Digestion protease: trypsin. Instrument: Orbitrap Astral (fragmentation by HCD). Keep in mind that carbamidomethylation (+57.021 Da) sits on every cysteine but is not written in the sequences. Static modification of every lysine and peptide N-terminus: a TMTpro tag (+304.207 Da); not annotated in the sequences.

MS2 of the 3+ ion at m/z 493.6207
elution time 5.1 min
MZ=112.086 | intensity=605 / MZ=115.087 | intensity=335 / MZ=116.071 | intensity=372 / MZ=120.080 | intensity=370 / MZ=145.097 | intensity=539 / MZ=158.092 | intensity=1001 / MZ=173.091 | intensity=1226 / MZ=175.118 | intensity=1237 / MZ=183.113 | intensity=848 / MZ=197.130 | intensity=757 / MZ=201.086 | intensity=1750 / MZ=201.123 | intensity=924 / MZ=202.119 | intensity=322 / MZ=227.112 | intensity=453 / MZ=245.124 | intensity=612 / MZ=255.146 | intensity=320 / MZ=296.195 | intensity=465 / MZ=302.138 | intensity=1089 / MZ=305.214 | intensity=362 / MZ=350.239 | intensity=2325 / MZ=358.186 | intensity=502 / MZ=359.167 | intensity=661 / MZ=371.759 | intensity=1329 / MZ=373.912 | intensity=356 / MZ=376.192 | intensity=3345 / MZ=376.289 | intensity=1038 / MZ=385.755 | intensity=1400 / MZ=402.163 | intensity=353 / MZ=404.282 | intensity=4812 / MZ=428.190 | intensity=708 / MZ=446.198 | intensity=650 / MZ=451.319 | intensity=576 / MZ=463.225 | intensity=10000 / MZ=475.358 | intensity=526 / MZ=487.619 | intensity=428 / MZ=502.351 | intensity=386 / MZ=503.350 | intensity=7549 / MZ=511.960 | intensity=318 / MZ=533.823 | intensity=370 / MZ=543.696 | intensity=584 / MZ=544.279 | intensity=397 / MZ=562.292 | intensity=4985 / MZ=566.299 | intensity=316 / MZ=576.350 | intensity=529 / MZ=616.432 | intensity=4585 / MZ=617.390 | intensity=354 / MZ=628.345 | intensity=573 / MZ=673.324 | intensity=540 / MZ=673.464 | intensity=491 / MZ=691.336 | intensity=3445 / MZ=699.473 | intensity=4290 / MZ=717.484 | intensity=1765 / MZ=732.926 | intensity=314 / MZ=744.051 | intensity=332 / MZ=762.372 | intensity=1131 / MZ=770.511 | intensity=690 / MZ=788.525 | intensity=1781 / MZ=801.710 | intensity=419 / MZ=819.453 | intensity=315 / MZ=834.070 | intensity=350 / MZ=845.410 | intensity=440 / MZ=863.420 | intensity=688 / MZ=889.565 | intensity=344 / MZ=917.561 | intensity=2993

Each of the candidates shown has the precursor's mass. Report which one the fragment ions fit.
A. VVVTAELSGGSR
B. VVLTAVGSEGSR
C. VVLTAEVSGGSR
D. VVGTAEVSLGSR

Select C (VVLTAEVSGGSR). Looking at matched b and y ions, we get 5 for A, 9 for B, 13 for C and 3 for D.

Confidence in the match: 0.99
Fragment ions: y1 175.12, y4 376.19, y5 463.23, y6 562.29, y7 691.34, y8 762.37, y9 863.42, b1 404.28, b2 503.35, b3 616.43, b4 717.48, b5 788.53, b6 917.56, y1-17 158.09, y2-17 245.12, y4-18 358.19, y4-17 359.17, y5-17 446.20, y6-18 544.28, y7-18 673.32, y9-18 845.41, b4-18 699.47, b5-18 770.51, a1 376.29, a2 475.36, a6 889.57, prec-18^3 487.62, int(TA-28) 145.10, int(TA) 173.09, int(AE) 201.09, Imm-R-17 112.09, intact tag 305.21